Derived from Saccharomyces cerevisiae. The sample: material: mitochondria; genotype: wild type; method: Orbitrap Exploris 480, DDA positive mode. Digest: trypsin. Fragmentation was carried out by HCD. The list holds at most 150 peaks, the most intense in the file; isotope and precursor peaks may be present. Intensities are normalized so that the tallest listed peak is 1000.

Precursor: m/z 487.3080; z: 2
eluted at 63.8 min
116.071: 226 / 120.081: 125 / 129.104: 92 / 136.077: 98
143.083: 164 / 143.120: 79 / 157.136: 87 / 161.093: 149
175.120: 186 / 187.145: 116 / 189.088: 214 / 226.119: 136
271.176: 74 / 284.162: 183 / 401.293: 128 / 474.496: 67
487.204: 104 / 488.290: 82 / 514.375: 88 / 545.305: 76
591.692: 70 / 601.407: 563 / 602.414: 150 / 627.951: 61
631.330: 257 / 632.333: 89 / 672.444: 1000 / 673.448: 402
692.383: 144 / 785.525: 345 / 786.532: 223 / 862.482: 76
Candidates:
* STIASLLLR - 0.99
Modified residues: none; Elemental formula: C43H80N12O13; Monoisotopic mass: 972.5968 Da; Precursor error: +4.8 ppm; Explained intensity: 63%; Bonds covered: 6 of 8; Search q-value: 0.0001; Source protein: ATP-dependent permease MDL1, mitochondrial (MDL1, P33310); Observed mass: 972.601 Da; Stretches of unproven order: S1-T2
Interpreted peaks: 161.093 is a2, 175.120 is y1, 189.088 is b2, 271.176 is y2-NH3, 284.162 is b3-H2O, 401.293 is y3, 514.375 is y4, 601.407 is y5, 602.414 is y5 iso1, 672.444 is y6, 673.448 is y6 iso1, 785.525 is y7, 786.532 is y7 iso1